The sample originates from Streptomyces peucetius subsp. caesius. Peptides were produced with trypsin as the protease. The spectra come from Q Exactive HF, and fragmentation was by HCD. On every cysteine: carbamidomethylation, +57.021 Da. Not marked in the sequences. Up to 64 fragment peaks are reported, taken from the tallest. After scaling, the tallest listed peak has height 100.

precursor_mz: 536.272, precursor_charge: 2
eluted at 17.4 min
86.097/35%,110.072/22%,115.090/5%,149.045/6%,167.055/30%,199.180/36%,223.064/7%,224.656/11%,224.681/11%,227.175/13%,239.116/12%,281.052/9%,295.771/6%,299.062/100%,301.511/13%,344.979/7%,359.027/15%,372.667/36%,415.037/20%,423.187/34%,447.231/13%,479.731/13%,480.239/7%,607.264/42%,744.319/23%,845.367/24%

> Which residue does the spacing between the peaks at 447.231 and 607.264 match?
The separation is 160.033, consistent with cysteine (C) with carbamidomethylation at residue mass 160.031.

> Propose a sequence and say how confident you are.
LLTHCNTGR, probability 99%

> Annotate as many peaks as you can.
immonium L/I 86.10, immonium H 110.07, a2 199.18, b2 227.18, int TH 239.12, y6++ 372.67, y7++ 423.19, y4 447.23, y8++ 479.73, y5 607.26, y6 744.32, y7 845.37